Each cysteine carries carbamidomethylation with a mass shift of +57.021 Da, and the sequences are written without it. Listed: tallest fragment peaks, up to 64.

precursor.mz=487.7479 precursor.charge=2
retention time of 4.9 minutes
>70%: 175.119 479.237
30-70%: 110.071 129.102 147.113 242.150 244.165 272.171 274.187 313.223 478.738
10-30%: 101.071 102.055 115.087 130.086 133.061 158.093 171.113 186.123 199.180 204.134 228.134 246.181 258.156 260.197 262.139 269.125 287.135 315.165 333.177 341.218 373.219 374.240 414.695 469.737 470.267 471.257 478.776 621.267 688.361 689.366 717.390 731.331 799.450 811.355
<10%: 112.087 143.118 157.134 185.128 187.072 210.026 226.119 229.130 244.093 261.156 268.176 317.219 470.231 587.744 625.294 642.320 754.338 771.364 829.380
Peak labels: 147.113 -> y1; 204.134 -> y2; 333.177 -> y3; 717.390 -> y6; 642.320 -> b5; 771.364 -> b6; 414.695 -> b7²⁺; 129.102 -> y1-H2O; 130.086 -> y1-NH3; 186.123 -> y2-H2O; 315.165 -> y3-H2O; 625.294 -> b5-NH3; 754.338 -> b6-NH3; 811.355 -> b7-NH3; 101.071 -> a1; 478.738 -> precursor-H2O²⁺; 479.237 -> precursor-NH3²⁺; 102.055 -> immonium E; 112.087 -> immonium R-NH3
Sequence: QELRDEGK
Conf.: 98%
Alternatives: nothing close
Mods: none
Calculated monoisotopic mass: 973.4829 Da
Precursor error: -1.7 ppm
Matched intensity: 35%
Measured neutral mass: 973.481 Da

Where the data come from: The enzyme used for digestion was trypsin. The peptide ions were fragmented by HCD; the mass spectrometer was Orbitrap Exploris 480.